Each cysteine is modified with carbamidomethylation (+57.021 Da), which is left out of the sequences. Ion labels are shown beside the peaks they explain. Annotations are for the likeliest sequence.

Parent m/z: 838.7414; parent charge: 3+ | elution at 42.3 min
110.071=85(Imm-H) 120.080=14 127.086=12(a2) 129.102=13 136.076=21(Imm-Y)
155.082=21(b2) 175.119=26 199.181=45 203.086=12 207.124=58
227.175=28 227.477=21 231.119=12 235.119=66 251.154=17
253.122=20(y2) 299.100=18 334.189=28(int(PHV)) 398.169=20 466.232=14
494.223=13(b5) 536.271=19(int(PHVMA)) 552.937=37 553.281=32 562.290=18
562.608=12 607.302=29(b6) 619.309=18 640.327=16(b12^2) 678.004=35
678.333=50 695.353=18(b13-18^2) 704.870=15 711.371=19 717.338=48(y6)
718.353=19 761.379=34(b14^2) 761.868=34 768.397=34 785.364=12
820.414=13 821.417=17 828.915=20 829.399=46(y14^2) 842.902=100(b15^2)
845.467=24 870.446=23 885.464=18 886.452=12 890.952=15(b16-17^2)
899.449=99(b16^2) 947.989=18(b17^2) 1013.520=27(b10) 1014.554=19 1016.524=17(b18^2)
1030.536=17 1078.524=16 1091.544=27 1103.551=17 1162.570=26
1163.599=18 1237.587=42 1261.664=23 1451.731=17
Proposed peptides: {"GPMAHLLHGVHEQNYIPHVMAY": "99%"}
Theoretical neutral mass: 2513.2096 Da | Explained intensity: 40% | Bond coverage: 12 of 21 | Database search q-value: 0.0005 | Protein's organism: Bos taurus | Termini: one end was not made by the enzyme

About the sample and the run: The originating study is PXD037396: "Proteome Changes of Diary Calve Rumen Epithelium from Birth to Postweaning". Derived from Bos taurus. The protease used was trypsin. Spectra were recorded on Q Exactive HF using HCD fragmentation.